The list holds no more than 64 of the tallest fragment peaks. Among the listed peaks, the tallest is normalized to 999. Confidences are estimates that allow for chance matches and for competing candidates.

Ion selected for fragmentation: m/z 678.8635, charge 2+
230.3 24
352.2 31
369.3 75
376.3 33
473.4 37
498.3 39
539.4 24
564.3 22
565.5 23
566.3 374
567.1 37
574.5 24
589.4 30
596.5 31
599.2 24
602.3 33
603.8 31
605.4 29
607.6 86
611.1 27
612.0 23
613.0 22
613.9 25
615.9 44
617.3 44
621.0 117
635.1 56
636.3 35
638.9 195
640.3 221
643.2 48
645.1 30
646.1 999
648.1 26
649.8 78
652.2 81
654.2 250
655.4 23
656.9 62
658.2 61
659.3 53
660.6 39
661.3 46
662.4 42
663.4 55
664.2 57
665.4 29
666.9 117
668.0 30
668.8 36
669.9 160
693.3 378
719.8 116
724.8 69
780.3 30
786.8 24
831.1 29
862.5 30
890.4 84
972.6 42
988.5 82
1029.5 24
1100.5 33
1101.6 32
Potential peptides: {"[TMT6plex]-GPVT[Phospho]PGGLPPR": 0.99}
Monoisotopic mass: 1355.7165 Da
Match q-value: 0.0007
From protein: Cleavage stimulation factor subunit 2 tau variant (CSTF2T, Q9H0L4)
Protein positions: 317-327
Protein's organism: Homo sapiens
Measured neutral mass: 1355.712 Da
Matched peaks: y3-NH3 at 352.2 | y3 at 369.3 | y5 at 539.4 | b4-H3PO4 at 566.3 | b4-H3PO4 isotope at 567.1 | b4-H2O at 646.1 | b5-H3PO4 at 663.4 | b4 at 664.2 | b4 isotope at 665.4 | parent-H2O^2+ at 669.9 | y7 at 693.3 | b8-H3PO4 at 890.4 | y10-H3PO4 at 972.6 | b8 at 988.5

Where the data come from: Organism: Homo sapiens. The enzyme used for digestion was trypsin. Measured on Orbitrap Fusion Lumos (CID). Low-resolution MS/MS; allow 0.5 m/z on fragment masses.